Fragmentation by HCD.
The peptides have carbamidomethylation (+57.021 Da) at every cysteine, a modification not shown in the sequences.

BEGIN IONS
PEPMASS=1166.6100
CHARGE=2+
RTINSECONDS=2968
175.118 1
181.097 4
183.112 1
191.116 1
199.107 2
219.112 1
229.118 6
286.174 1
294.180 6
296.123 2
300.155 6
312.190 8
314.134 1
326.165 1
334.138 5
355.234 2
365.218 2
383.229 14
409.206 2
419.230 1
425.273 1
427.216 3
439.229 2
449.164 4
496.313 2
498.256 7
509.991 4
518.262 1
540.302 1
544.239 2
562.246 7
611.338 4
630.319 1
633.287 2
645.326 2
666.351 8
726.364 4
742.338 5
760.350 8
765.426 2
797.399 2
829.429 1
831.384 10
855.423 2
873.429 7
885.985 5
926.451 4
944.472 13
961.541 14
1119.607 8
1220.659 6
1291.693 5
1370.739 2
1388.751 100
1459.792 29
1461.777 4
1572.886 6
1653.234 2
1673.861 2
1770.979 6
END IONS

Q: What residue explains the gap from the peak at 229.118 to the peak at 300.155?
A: Delta = 71.037; match: alanine (A) (residue mass 71.037).

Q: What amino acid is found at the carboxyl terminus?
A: Arginine, symbol R.

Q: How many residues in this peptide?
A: Its length is 23 residues.

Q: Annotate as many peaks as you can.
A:
y14: 1388.751
y15: 1459.792
int(PTLA): 383.229
y9: 961.541
b9: 944.472
int(PTL): 312.190
y6: 666.351
b7: 760.350
y11: 1119.607
b8: 873.429
b5: 562.246
b2: 229.118
int(PTL-H2O): 294.180
y18: 1770.979
b3: 300.155
y16: 1572.886
y12: 1220.659
b7-H2O: 742.338
int(DAF): 334.138
y18^2: 885.985
y13: 1291.693
b9-H2O: 926.451
int(PT-H2O): 181.097
int(DAFD): 449.164
int(DPTL): 427.216
y7: 765.426
b8-H2O: 855.423
y14-H2O: 1370.739
y3: 439.229
int(PT): 199.107
int(DPT-H2O): 296.123
b5-H2O: 544.239
int(DPT): 314.134
y1: 175.118
int(AF): 219.112
int(AF-CO): 191.116
int(TLA): 286.174

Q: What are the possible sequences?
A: IDAFDPTLAPATGTPVVGGLTYR
Probability: 99%

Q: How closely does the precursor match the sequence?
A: The calculated m/z equals 1166.6128; accordingly, the error equals -2.4 ppm.

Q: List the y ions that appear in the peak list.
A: y1, y3, y6, y7, y9, y11, y12, y13, y14, y15, y16 and y18.